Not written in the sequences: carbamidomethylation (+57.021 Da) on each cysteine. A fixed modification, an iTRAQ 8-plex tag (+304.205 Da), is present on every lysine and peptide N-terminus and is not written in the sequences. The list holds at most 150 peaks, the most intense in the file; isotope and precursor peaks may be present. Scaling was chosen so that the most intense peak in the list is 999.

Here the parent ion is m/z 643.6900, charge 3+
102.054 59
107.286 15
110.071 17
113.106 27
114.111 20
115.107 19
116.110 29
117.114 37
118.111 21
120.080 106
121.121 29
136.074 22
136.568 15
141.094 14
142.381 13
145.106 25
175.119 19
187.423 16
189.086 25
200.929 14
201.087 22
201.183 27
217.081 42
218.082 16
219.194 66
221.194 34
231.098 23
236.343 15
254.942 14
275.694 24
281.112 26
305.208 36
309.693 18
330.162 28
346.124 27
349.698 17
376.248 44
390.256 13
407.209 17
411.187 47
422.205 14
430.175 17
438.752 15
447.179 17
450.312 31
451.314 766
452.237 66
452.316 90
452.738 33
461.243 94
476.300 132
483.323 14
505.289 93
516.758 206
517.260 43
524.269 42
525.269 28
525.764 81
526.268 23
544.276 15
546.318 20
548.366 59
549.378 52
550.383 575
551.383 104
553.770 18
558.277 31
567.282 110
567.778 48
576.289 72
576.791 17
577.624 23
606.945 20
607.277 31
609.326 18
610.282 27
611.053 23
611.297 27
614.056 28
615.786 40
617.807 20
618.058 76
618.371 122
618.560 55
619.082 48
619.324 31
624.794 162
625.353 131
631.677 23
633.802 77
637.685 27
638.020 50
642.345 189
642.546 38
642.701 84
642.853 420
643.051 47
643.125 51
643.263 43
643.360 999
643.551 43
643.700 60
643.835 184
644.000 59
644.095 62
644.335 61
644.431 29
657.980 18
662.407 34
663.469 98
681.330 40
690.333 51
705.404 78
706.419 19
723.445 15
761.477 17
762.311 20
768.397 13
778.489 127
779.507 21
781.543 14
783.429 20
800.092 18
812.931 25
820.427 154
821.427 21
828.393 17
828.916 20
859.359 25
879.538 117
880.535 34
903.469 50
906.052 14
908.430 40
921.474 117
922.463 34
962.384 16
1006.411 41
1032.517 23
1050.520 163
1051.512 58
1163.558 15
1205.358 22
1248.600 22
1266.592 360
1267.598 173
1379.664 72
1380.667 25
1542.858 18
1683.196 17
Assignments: y(1) = 451.314, y(2) = 550.383, b(9) = 1266.592, b(9) isotope = 1267.598, b(7) = 1050.520, b(5) = 820.427, y(4) = 778.489, b(3) = 618.371, y(5) = 879.538, b(6) = 921.474, y(2) isotope = 551.383, y(3) = 663.469, b(2) = 505.289, y(1) isotope = 452.316, b(4) = 705.404, b(10) = 1379.664, imm E = 102.054, b(6)-H2O = 903.469, parent-NH3+++ = 638.020, b(1) = 376.248, int DT = 217.081, reporter ion = 117.114, whole tag = 305.208, y(5) isotope = 880.535, reporter ion = 121.121, reporter ion = 116.110, int Q(deam)LS = 330.162, reporter ion = 113.106, int DTE = 346.124, parent-H2O+++ = 637.685, b(10) isotope = 1380.667, int DT-CO = 189.086, y(2)++ = 275.694, int TE = 231.098, b(7)-H2O = 1032.517, reporter ion = 118.111, b(5) isotope = 821.427, reporter ion = 114.111, y(7)-H2O++ = 546.318, reporter ion = 115.107, int DT isotope = 218.082, y(11)-H2O++ = 768.397
Peptide candidates: {"AQ(deam)LSDTETDLVK": "99%"}
Modifications: deamidation on Q2
Chemical formula: C69[13C]14H141N19[15N]2O30
Calculated monoisotopic mass: 1928.0564 Da
Intensity explained: 41%
Cleavages seen: 11 of 11
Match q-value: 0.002

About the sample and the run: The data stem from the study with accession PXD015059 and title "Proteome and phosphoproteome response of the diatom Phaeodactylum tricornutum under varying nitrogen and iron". Species sampled: Phaeodactylum tricornutum. Recorded for this sample: material: cells. Digestion of the proteins employed trypsin. Instrument for these spectra: LTQ Orbitrap Velos.